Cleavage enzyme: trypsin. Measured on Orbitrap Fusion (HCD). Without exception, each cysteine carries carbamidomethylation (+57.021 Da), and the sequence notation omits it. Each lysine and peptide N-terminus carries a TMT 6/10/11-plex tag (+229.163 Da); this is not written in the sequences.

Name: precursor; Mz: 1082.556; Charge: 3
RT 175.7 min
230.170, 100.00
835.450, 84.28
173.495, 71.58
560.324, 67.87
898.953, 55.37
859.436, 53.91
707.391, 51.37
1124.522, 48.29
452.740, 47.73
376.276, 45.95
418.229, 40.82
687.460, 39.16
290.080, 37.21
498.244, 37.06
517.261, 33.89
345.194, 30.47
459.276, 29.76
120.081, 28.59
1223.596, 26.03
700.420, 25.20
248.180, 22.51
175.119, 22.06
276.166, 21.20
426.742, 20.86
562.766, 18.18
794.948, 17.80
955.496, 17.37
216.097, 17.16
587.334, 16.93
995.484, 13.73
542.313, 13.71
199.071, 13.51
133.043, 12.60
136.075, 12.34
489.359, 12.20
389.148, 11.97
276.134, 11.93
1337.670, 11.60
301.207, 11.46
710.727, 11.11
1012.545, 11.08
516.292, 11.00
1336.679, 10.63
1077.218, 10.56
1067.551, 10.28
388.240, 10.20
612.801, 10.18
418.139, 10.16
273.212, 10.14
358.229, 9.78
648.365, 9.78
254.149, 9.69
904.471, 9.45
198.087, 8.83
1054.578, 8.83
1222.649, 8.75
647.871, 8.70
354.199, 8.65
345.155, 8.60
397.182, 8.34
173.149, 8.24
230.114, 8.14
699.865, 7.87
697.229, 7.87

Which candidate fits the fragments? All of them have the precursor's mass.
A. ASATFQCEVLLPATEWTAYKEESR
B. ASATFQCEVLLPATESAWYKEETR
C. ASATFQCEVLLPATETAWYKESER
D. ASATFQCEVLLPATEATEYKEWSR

B, which is ASATFQCEVLLPATESAWYKEETR.

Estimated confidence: secure, 99%
Fragment assignments:
ion	m/z
whole tag	230.170
b6	835.450
b4	560.324
y13++	898.953
b5	707.391
b8	1124.522
b3	459.276
imm. F	120.081
b9	1223.596
y1	175.119
y2	276.166
y14++	955.496
b7	995.484
b4-H2O	542.313
imm. C(cam)	133.043
imm. Y	136.075
CEV internal	389.148
b1	301.207
b10	1336.679
b2	388.240
QCE internal	418.139
a1	273.212
y6	1054.578
y7-H2O	1222.649
SAW internal	345.155
y9++	699.865